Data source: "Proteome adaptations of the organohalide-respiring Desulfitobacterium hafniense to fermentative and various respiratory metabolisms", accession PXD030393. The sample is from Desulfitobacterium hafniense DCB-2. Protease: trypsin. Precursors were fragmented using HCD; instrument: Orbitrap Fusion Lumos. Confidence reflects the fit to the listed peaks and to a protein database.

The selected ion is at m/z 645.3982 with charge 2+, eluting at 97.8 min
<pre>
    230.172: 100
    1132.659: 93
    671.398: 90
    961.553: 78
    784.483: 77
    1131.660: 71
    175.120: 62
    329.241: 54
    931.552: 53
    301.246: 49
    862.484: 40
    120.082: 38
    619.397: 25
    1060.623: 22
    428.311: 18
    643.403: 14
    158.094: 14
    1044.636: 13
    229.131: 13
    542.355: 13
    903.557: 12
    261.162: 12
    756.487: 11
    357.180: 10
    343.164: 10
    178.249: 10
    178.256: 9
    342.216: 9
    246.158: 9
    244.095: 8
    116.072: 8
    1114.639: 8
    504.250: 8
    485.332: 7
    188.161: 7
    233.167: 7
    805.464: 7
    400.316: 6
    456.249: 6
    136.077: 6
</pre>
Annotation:
120.08  imm F
158.09  y1-NH3
175.12  y1
229.13  y2-NH3
230.17  intact tag
233.17  LF-CO internal
244.10  GGE internal
246.16  y2
261.16  LF internal
301.25  a1
329.24  b1
342.22  y3-NH3
343.16  VGGE internal
357.18  GGEL internal
400.32  a2
428.31  b2
485.33  b3
542.36  b4
619.40  y5
643.40  a5
671.40  b5
756.49  a6
784.48  b6
805.46  y7
862.48  y8
903.56  a7
931.55  b7
961.55  y9
1044.64  b8
Candidates:
- [TMT6plex]-VVGGELFLAR - secure
Modifications: a TMT 6/10/11-plex tag on the N-terminus | Formula: C57[13C]4H101N14[15N]O15 | Calculated monoisotopic mass: 1288.7706 Da | Error: +8.7 ppm | Backbone bonds with an ion: 9 of 9 | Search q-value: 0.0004 | Protein: Cobyric acid synthase (cobQ, B8G242) | Protein's organism: Desulfitobacterium hafniense | Observed mass: 1288.782 Da | Order not fixed by the main ion series: none